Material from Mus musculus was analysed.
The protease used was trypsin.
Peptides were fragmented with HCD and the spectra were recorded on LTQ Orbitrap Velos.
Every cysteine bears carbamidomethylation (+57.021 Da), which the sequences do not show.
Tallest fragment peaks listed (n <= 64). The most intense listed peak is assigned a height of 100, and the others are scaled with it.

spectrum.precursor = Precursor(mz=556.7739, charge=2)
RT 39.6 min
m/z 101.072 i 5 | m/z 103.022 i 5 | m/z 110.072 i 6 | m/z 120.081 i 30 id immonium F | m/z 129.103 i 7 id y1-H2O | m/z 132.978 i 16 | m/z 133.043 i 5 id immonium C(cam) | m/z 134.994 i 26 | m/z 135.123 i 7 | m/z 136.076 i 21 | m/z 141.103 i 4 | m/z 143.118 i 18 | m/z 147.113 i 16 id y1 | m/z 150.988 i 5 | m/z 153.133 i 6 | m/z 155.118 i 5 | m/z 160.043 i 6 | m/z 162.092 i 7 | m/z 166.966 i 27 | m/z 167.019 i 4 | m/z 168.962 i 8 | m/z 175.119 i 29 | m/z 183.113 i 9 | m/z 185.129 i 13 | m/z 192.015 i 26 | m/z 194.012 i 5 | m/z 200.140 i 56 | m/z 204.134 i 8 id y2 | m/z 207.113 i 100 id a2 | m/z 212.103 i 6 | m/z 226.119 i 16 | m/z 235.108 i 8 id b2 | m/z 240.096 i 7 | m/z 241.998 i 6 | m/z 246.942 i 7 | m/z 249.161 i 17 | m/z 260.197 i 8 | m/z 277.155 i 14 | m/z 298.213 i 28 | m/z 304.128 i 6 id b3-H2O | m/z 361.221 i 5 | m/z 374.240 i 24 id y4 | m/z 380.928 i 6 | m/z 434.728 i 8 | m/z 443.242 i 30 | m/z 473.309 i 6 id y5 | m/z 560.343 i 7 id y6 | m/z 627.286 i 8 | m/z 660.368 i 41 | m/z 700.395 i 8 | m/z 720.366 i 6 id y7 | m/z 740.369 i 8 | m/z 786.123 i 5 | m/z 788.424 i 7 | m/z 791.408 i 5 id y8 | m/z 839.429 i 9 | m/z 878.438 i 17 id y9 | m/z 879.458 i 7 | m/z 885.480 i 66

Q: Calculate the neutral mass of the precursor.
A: By the relation M = (m/z − 1.00728) × 2, M is 1111.533 Da.

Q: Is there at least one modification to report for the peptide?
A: The answer is no.

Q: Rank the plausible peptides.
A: SFSACSVGLGK (0.99)